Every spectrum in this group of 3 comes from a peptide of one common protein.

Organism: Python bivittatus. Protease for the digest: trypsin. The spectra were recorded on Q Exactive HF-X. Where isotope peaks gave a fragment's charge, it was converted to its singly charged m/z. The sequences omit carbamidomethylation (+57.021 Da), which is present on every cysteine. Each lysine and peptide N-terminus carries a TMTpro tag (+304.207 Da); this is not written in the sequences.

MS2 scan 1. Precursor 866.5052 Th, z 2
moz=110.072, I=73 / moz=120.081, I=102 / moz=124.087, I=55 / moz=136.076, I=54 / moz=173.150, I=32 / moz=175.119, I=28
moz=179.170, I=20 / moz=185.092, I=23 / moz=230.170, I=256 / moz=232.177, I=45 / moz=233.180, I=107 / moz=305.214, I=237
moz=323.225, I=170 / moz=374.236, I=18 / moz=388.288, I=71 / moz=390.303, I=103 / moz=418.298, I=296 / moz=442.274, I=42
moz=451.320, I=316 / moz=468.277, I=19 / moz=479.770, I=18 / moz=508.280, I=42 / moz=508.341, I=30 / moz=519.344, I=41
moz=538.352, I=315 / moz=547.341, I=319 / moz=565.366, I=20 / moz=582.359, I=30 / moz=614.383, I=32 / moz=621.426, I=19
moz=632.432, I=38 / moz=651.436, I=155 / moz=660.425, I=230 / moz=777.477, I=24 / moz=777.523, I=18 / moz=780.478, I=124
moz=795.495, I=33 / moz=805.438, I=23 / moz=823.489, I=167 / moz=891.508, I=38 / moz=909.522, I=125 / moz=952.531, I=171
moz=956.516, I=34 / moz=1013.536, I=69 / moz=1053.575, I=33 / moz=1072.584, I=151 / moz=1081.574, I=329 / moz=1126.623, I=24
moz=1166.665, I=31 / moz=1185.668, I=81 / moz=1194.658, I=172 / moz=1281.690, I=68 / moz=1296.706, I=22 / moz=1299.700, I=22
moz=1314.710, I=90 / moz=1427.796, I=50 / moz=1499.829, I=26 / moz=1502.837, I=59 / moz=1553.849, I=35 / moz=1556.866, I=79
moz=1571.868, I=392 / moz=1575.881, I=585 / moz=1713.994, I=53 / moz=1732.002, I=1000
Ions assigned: 451.320 (y(1)) | 538.352 (y(2)) | 651.436 (y(3)) | 780.478 (y(4)) | 909.522 (y(5)) | 1072.584 (y(6)) | 1185.668 (y(7)) | 1314.710 (y(8)) | 418.298 (b(1)) | 547.341 (b(2)) | 660.425 (b(3)) | 823.489 (b(4)) | 952.531 (b(5)) | 1081.574 (b(6)) | 1194.658 (b(7)) | 1281.690 (b(8)) | 891.508 (y(5)-H2O) | 1296.706 (y(8)-H2O) | 390.303 (a(1)) | 519.344 (a(2)) | 632.432 (a(3)) | 795.495 (a(4)) | 1053.575 (a(6)) | 1166.665 (a(7)) | 1732.002 (p) | 136.076 (Y immonium) | 305.214 (cleaved tag)
Leading candidate: LELYEEISK, very high, 99%

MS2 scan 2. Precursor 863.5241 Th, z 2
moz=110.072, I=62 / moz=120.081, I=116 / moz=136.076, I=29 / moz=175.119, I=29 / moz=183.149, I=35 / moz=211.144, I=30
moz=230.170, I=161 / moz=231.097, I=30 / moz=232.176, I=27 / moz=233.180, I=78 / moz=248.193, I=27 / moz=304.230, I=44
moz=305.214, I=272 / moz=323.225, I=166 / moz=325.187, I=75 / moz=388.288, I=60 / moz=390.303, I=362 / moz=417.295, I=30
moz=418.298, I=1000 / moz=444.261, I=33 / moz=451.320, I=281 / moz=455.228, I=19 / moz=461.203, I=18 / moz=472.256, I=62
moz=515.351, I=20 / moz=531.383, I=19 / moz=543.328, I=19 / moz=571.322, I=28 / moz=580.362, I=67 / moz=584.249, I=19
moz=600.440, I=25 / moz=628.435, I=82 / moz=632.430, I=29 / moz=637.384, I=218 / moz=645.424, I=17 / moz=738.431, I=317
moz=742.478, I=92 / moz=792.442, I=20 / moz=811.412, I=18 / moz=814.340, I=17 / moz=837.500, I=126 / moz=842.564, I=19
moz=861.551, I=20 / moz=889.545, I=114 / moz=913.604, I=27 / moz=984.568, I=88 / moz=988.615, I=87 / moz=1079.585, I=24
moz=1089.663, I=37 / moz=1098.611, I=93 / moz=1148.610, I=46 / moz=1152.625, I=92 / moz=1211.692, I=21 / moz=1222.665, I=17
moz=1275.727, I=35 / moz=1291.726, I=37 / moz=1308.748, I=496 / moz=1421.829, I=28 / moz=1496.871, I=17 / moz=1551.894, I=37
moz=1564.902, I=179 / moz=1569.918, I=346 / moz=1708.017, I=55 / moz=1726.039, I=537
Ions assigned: 451.320 (y(1)) | 580.362 (y(2)) | 637.384 (y(3)) | 738.431 (y(4)) | 837.500 (y(5)) | 984.568 (y(6)) | 1098.611 (y(7)) | 1211.692 (y(8)) | 1308.748 (y(9)) | 418.298 (b(1)) | 515.351 (b(2)) | 628.435 (b(3)) | 742.478 (b(4)) | 889.545 (b(5)) | 988.615 (b(6)) | 1089.663 (b(7)) | 1275.727 (b(9)) | 1291.726 (y(9)-NH3) | 390.303 (a(1)) | 600.440 (a(3)) | 861.551 (a(5)) | 1726.039 (p) | 183.149 (int. PL-CO) | 211.144 (int. PL) | 325.187 (int. PLN) | 472.256 (int. PLNF) | 571.322 (int. PLNFV) | 120.081 (F immonium) | 305.214 (cleaved tag)
Leading candidate: LPLNFVTGEK, very high, 99%

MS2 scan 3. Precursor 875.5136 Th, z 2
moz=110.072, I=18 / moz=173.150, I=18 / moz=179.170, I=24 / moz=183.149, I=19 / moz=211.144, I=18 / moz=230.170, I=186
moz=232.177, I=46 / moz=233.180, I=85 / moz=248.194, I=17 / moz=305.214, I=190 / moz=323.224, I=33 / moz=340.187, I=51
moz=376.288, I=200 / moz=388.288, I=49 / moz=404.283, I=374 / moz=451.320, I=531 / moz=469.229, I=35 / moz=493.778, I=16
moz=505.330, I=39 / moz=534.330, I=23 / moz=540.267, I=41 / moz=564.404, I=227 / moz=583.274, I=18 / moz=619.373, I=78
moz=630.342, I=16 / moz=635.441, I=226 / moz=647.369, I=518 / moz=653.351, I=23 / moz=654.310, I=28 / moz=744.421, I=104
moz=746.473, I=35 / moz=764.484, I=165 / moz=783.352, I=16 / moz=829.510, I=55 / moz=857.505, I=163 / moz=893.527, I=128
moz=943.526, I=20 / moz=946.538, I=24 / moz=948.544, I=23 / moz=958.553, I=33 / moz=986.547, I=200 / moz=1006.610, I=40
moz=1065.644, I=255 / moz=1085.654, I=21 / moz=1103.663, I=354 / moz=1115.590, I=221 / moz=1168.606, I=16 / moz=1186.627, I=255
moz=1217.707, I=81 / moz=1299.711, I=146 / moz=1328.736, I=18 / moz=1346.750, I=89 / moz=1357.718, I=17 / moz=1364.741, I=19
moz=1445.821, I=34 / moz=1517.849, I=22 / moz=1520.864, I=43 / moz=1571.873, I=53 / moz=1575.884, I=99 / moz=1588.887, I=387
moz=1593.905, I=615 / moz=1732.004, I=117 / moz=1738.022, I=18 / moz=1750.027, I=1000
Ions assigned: 451.320 (y(1)) | 564.404 (y(2)) | 635.441 (y(3)) | 764.484 (y(4)) | 893.527 (y(5)) | 1006.610 (y(6)) | 1103.663 (y(7)) | 1217.707 (y(8)) | 1346.750 (y(9)) | 404.283 (b(1)) | 647.369 (b(3)) | 744.421 (b(4)) | 857.505 (b(5)) | 986.547 (b(6)) | 1115.590 (b(7)) | 1186.627 (b(8)) | 1299.711 (b(9)) | 746.473 (y(4)-H2O) | 1085.654 (y(7)-H2O) | 1328.736 (y(9)-H2O) | 630.342 (b(3)-NH3) | 1168.606 (b(8)-H2O) | 376.288 (a(1)) | 505.330 (a(2)) | 619.373 (a(3)) | 829.510 (a(5)) | 958.553 (a(6)) | 1750.027 (p) | 183.149 (int. PL-CO) | 211.144 (int. PL) | 340.187 (int. PLE) | 469.229 (int. PLEE) | 540.267 (int. PLEEA) | 653.351 (int. PLEEAI) | 305.214 (cleaved tag)
Leading candidate: VENPLEEAIK, very high, 99%

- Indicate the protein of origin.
  N-alpha-acetyltransferase 16, NatA auxiliary subunit (NAA16, A0A9F2R8W4).

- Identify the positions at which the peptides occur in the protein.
  LELYEEISK (243-251), LPLNFVTGEK (262-271), VENPLEEAIK (616-625).

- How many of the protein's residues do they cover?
  29 out of 831 residues (3%).